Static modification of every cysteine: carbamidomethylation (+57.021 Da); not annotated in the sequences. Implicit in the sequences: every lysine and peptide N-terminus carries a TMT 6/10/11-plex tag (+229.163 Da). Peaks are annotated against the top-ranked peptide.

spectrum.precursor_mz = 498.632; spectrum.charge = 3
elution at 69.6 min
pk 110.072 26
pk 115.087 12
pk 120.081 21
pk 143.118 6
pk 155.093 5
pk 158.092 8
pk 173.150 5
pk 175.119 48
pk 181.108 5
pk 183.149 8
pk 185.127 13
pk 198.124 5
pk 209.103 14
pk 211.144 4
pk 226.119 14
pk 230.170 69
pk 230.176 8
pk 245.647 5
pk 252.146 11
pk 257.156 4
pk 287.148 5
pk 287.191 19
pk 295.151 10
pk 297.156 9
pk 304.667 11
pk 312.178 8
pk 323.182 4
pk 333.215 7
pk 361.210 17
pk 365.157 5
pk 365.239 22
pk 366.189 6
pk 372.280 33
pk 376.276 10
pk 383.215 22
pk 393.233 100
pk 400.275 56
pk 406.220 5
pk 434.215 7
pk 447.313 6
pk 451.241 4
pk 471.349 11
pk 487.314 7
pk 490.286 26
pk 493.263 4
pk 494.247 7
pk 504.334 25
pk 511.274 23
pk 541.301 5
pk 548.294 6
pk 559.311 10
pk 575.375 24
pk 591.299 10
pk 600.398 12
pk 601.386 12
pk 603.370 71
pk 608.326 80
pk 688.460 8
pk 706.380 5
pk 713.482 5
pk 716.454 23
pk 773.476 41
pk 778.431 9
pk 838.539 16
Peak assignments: 175.12 is y1, 312.18 is y2, 383.22 is y3, 511.27 is y4, 608.33 is y5, 304.67 is y5^2+, 361.21 is y6^2+, 778.43 is y7, 393.23 is b1, 490.29 is b2, 603.37 is b3, 716.45 is b4, 773.48 is b5, 158.09 is y1-NH3, 295.15 is y2-NH3, 366.19 is y3-NH3, 493.26 is y4-H2O, 494.25 is y4-NH3, 591.30 is y5-NH3, 365.24 is a1, 575.38 is a3, 688.46 is a4, 181.11 is int AH-CO, 183.15 is int PI-CO, 198.12 is int PQ-CO, 209.10 is int AH, 211.14 is int PI, 226.12 is int PQ, 297.16 is int PQA, 434.22 is int PQAH, 110.07 is H immonium, 230.17 is cleaved tag
Candidate peptides: {"YPILGIPQAHR": "near certain"}
Calculated mass: 1492.8717 Da | Bond coverage: 10 of 10 | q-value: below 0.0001
Likely interfering peptide: MPTFSTPGAK, charge 3, m/z 498.95; its peaks: 376.28 is y1, 447.31 is y2, 504.33 is y3, 559.31 is b3, 601.39 is y4, 706.38 is b4

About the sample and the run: Derived from Homo sapiens. Experimental condition: run type: fraction series; material: cells; fraction: 7. Digestion of the proteins employed trypsin. Instrument = Q Exactive HF; fragmentation = HCD.